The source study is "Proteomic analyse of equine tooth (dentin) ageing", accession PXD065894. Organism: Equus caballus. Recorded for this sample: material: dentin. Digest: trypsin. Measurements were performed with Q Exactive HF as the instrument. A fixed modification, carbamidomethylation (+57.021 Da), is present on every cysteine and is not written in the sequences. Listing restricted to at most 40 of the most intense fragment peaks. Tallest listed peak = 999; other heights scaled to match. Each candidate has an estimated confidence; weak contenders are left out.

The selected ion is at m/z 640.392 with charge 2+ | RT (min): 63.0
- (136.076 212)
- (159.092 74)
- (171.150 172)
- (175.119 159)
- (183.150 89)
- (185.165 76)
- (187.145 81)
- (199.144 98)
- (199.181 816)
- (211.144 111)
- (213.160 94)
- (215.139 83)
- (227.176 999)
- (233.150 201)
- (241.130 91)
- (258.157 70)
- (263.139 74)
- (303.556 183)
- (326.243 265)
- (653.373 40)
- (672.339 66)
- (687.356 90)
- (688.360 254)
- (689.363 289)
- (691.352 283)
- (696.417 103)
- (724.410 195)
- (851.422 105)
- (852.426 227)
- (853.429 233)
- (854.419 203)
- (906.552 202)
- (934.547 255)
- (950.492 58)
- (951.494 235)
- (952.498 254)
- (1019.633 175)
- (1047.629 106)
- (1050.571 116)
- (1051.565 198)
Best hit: TRPGLQAPLLTL 0.90
Calculated mass: 1278.7660 Da
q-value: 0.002
Cleavage: one end was not made by the enzyme
Order taken from the database: T1-R2, P3-Q6, P8-L9, T11-L12
Assignments:
233.15  y(2)
258.16  b(2)
653.37  b(6)
724.41  b(7)
934.55  b(9)
1047.63  b(10)
215.14  y(2)-18
241.13  b(2)-17
696.42  a(7)
906.55  a(9)
1019.63  a(10)